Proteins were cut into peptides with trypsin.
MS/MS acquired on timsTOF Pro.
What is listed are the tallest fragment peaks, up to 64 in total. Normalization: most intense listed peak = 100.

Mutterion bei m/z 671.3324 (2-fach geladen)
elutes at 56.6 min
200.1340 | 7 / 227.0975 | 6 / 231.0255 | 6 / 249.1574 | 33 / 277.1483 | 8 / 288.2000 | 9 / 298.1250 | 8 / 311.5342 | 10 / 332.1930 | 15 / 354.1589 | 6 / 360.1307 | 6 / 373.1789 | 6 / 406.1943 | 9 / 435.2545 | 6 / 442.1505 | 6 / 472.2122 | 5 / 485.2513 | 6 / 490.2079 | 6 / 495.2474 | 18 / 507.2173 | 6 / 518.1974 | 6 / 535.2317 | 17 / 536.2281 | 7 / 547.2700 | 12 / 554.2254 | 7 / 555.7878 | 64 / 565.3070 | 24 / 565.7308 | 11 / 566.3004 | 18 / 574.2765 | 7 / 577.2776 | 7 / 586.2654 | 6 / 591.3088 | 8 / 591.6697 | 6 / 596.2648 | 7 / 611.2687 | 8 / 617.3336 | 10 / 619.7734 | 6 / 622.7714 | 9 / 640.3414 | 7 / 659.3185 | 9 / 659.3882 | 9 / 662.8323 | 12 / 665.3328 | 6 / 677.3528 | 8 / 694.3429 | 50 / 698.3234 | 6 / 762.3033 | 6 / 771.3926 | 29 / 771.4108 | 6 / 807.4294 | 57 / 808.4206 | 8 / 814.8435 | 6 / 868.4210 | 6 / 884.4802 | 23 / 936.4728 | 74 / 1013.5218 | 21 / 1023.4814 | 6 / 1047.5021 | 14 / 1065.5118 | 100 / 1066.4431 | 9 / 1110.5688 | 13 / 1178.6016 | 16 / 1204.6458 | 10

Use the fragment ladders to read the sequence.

The precursor m/z of 671.3324 at charge 2+ translates to a neutral mass of 1340.650 Da.

Series: y; read from: C-terminus; start: water plus a proton (19.018):
y2 288.2000: +269.1822 = a gap that may be L/I + R (this step gives no order)
y4 565.3070: +277.1070 = a gap that may be N + Y (this step gives no order)
y5 694.3429: +129.0359 = E
y6 807.4294: +113.0865 = L/I
y7 936.4728: +129.0434 = E
y8 1065.5118: +129.0390 = E
y9 1178.6016: +113.0898 = L/I
Step from the last y ion to MH+: 163.06 = Y

Start at 1.007 (a proton) and follow the b series from the N-terminus:
b2 277.1483: +276.1410 = a gap that may be L/I + Y (this step gives no order)
b3 406.1943: +129.0460 = E
b4 535.2317: +129.0374 = E

Sequence with mass gaps: YLEELE[gap 277.1070][gap 269.1822]. L stands for leucine or isoleucine, which have the same mass.

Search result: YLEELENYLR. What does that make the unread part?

277.1070: NY, 277.106 by calculation
269.1822: LR, 269.185 by calculation
The whole peptide comes to 1340.661 Da, against 1340.650 measured.

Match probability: 0.99
Peak assignments: 1065.5118 -> y8, 936.4728 -> y7, 807.4294 -> y6, 694.3429 -> y5, 249.1574 -> a2, 565.3070 -> y4, 535.2317 -> b4, 1178.6016 -> y9, 1047.5021 -> y8-H2O, 288.2000 -> y2, 406.1943 -> b3, 277.1483 -> b2